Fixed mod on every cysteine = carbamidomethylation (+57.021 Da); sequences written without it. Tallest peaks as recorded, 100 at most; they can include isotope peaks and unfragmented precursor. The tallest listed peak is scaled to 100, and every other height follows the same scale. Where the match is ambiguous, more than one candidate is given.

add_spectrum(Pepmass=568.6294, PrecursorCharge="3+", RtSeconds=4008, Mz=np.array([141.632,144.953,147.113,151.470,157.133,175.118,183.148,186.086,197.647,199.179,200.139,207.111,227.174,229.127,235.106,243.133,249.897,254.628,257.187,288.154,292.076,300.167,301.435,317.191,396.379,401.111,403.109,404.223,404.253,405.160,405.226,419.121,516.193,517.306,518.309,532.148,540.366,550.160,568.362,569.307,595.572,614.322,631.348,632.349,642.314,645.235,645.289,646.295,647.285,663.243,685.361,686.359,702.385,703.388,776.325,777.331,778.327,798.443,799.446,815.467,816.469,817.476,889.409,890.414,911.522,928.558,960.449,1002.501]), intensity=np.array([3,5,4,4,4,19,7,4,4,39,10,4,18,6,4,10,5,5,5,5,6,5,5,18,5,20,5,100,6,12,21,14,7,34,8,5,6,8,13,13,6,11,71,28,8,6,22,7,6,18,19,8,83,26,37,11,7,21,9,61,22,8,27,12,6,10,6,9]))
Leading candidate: LIEECMILANISAAR
Conf.: firm, 99%
Alternatives: none found
Intensity explained: 81%
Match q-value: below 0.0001
Measured neutral mass: 1702.866 Da
Fragment ions: y1 = 175.118, int AN = 186.086, a2 = 199.179, b2 = 227.174, y2-NH3 = 229.127, int IE = 243.133, int CM = 292.076, y3-NH3 = 300.167, y3 = 317.191, int EEC-H2O = 401.111, y4 = 404.223, int CMI = 405.160, y4 iso1 = 405.226, int EEC = 419.121, y5 = 517.306, y5 iso1 = 518.309, int EECM = 550.160, y6-NH3 = 614.322, y6 = 631.348, y6 iso1 = 632.349, b5 = 645.289, b5 iso1 = 646.295, y7-NH3 = 685.361, y7-NH3 iso1 = 686.359, y7 = 702.385, y7 iso1 = 703.388, b6 = 776.325, b6 iso1 = 777.331, y8-NH3 = 798.443, y8-NH3 iso1 = 799.446, y8 = 815.467, y8 iso1 = 816.469, y8 iso2 = 817.476, b7 = 889.409, b7 iso1 = 890.414, y9-NH3 = 911.522, y9 = 928.558, b8 = 1002.501

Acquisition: The peptides come from proteins digested with trypsin. The measurements used Orbitrap Fusion Lumos as the mass spectrometer and HCD for fragmentation.